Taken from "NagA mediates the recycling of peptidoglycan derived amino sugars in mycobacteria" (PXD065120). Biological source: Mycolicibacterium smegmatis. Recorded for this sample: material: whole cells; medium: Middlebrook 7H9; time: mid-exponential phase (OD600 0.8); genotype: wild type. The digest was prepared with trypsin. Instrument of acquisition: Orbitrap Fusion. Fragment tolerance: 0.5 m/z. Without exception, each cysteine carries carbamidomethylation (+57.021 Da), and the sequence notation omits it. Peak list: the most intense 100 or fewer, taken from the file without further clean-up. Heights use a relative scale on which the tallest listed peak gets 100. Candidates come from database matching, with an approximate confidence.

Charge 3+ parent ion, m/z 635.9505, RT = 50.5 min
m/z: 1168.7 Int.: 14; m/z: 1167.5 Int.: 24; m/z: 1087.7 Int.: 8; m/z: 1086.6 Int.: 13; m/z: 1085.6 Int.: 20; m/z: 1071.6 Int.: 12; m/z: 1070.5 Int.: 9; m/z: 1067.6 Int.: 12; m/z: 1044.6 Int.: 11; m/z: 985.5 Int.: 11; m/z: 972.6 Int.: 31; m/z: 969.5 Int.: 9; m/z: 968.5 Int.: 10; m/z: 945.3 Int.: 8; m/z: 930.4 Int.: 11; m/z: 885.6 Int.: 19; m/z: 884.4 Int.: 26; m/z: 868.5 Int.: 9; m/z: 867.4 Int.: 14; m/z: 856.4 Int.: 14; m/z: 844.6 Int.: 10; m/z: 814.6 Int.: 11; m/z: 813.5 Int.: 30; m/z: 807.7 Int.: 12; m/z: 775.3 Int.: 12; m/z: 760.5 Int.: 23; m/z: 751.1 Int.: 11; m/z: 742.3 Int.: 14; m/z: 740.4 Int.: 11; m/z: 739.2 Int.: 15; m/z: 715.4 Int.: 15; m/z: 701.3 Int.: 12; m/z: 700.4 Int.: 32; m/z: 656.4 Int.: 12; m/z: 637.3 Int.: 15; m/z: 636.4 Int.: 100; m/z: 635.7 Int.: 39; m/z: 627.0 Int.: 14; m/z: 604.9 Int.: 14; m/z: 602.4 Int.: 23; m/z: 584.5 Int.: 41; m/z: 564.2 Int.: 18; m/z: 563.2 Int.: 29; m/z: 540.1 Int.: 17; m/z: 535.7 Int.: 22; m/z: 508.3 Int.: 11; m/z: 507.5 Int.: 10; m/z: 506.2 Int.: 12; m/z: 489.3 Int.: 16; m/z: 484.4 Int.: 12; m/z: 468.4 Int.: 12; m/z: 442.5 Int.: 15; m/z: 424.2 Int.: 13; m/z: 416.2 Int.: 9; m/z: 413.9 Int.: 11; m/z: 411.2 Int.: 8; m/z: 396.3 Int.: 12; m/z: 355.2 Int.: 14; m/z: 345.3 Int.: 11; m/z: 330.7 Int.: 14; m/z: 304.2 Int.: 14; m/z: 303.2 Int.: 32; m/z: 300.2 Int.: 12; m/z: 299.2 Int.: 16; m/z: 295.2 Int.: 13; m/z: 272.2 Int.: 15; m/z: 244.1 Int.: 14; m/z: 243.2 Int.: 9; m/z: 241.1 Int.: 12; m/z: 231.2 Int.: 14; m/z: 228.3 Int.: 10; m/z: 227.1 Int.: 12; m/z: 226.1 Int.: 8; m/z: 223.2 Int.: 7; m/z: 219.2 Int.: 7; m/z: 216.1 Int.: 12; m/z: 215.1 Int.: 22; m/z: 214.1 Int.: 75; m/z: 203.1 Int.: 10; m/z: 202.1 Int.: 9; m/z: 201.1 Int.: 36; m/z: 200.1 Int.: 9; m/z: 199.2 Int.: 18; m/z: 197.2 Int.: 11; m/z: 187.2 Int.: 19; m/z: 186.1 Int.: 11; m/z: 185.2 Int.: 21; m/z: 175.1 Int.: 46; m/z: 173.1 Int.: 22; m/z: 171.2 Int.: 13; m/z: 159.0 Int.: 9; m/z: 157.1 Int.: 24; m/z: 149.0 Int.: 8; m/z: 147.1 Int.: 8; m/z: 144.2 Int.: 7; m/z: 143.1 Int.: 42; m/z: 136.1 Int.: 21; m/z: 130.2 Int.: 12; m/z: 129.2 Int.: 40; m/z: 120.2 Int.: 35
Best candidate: FM[+15.9949]NESNPWALHGMAER
Confidence in the match: 99%
Chemical formula: C82H120N24O25S2 | Share of listed intensity explained: 23% | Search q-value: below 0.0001 | From protein: Cobaltochelatase, CobN subunit (cobN, A0QZ17) | Position in protein: 1162-1177
Assignments: 175.1 y1; 584.5 y10++; 120.2 imm F; 700.4 y6; 813.5 y7; 563.2 y5; 884.4 y8; 1167.5 y10; 157.1 y1-H2O; 535.7 y9++; 885.6 y8 isotope; 739.2 b6; 701.3 y6 isotope; 506.2 y4; 814.6 y7 isotope; 1070.5 y9; 159.0 imm W